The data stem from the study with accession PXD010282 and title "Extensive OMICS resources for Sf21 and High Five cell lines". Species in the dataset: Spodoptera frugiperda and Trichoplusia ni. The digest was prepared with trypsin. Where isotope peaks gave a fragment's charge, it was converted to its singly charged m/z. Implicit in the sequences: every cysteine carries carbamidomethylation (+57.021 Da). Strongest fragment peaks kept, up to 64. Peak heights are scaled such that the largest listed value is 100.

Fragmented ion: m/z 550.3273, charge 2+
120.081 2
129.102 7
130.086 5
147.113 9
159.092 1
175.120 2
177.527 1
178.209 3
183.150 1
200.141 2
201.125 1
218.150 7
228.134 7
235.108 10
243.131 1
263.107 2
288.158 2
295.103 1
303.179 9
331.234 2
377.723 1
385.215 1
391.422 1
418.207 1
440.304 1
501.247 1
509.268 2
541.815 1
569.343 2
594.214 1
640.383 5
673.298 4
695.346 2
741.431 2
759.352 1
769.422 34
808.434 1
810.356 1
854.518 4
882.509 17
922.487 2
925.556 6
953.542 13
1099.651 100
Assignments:
y1 147.113
y2 218.150
y3 331.234
b4 440.304
b5 569.343
b6 640.383
b7 769.422
b7++ 385.215
b8 882.509
b9 953.542
y1-H2O 129.102
y1-NH3 130.086
y2-H2O 200.141
y2-NH3 201.125
a7 741.431
parent-NH3++ 541.815
parent 1099.651
Best match: RVALEAELAK - almost certain
Mods: none
Formula: C48H86N14O15
Theoretical neutral mass: 1098.6397 Da
Share of listed intensity explained: 74%
Bonds covered: 6 of 9
Protein's organism: Trichoplusia ni
Precursor neutral mass: 1098.640 Da